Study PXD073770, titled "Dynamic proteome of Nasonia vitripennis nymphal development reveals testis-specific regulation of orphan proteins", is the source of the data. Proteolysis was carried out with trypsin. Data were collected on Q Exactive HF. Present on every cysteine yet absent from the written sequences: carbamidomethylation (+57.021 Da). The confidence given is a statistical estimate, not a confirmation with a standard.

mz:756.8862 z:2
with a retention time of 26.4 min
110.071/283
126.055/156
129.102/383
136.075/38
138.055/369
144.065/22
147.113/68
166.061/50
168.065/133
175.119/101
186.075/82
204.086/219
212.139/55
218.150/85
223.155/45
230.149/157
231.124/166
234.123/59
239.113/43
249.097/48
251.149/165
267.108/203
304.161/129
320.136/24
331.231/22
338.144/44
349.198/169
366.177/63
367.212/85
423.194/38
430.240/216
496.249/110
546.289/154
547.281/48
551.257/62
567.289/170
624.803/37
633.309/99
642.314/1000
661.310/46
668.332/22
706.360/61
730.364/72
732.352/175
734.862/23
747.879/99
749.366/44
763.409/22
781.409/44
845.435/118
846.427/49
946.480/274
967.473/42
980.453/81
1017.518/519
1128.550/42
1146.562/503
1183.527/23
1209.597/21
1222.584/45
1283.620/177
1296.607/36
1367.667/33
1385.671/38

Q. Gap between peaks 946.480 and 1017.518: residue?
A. That is a gap of 71.038, so it matches alanine (A) (residue mass 71.037).

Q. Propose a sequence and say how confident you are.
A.
1. TKHEATIADLEER - 99%

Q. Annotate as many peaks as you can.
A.
Imm-H 110.071
y1 175.119
b2-H2O 212.139
b2 230.149
int. HE-CO 239.113
int. HE-H2O 249.097
int. HE 267.108
y2 304.161
int. HEA-H2O 320.136
int. HEA 338.144
b3-H2O 349.198
b3 367.212
b4 496.249
y4 546.289
b5 567.289
y11-H2O^2 633.309
y11^2 642.314
y5 661.310
b6 668.332
y12^2 706.360
y6 732.352
precursor-H2O^2 747.879
b7-H2O 763.409
b7 781.409
y7 845.435
y8 946.480
b9 967.473
y9 1017.518
y10-H2O 1128.550
y10 1146.562
b11 1209.597
y11 1283.620
Likely co-fragmented peptide: KYNKDFEEEIAK/2 at m/z 757.38, with y1 147.113, y2 218.150, y3 331.231, y8 980.453, b9 1183.527, y10 1222.584, b10 1296.607